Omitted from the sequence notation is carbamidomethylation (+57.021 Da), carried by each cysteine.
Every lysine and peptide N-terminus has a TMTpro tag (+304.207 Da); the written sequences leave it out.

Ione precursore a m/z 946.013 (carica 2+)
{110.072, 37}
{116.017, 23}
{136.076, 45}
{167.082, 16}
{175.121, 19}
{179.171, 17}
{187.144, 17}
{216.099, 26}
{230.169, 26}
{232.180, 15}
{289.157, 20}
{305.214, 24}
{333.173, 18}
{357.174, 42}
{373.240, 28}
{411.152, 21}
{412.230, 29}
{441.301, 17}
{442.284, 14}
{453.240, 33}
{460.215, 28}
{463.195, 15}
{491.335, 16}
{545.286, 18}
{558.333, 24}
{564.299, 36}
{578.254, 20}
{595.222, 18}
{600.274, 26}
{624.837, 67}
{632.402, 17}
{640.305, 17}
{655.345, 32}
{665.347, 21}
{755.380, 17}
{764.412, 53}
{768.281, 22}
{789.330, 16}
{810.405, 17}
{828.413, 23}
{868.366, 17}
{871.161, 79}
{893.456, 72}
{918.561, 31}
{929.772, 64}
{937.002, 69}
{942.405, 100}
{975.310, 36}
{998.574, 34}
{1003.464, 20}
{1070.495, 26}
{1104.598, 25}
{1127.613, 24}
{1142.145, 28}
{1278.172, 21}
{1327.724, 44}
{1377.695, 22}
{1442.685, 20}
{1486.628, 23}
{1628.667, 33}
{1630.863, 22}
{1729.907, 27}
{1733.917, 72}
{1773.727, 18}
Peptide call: SGDTVEVQVNGNLVR (90%)
Elemental formula: C73[13C]7H136N22[15N]2O28
Monoisotopic mass: 1890.0131 Da
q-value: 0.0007
Taxon: Homo sapiens
Precursor neutral mass: 1890.011 Da
Stretches of unproven order: S1-D3, V7-N10, G11-V14
Assigned peaks: y1 (175.121), tag ion (305.214), int. EVQ (357.174), y5 (558.333), b3 (564.299), y6-NH3 (655.345), b4 (665.347), b5 (764.412), b6 (893.456), prec-H2O++ (937.002), y9 (998.574), y10 (1127.613), y12 (1327.724)

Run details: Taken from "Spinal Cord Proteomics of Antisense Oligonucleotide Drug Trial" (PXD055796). The biological source of the sample is Homo sapiens. Conditions of this sample: run type: fraction series; material: spinal cord tissue; extract: high-pH reversed-phase peptide fraction; fraction: 54. Proteins were cut into peptides with trypsin. Recorded with HCD fragmentation (instrument: Orbitrap Astral).